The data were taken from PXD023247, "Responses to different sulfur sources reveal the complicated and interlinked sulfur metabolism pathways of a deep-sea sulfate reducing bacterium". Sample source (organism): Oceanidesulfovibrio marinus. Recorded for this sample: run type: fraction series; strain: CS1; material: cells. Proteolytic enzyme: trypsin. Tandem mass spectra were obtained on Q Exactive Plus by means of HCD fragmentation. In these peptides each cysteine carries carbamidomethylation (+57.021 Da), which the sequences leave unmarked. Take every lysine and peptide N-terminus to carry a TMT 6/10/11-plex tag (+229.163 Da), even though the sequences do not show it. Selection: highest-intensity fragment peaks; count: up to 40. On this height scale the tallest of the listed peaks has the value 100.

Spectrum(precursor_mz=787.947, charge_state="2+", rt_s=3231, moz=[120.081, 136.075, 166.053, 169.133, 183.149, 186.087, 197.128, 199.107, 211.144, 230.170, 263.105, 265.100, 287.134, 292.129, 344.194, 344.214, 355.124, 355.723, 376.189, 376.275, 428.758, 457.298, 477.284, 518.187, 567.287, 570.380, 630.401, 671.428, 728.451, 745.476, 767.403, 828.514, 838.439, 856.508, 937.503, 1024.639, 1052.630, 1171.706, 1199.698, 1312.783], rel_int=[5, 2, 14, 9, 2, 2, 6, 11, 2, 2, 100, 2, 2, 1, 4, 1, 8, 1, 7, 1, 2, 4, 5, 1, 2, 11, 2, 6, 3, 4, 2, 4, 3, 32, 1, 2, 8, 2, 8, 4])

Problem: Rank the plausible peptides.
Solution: NLITGQPVFLPM[Oxidation] (99%)

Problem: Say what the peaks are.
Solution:
  166.05 y1
  263.11 y2
  376.19 y3
  344.21 b1
  457.30 b2
  570.38 b3
  671.43 b4
  728.45 b5
  856.51 b6
  1052.63 b8
  1199.70 b9
  1312.78 b10
  199.11 y2-CH4SO
  828.51 a6
  1024.64 a8
  1171.71 a9
  169.13 int PV-CO
  183.15 int LP-CO
  186.09 int GQ
  197.13 int PV
  211.14 int LP
  287.13 int TGQ
  344.19 int PVF
  120.08 immonium F
  230.17 tag ion

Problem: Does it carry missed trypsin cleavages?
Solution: Missed sites: 0.

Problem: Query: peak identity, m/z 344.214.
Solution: What appears at m/z 344.214 is b1, namely the first residue (N), charge 1+.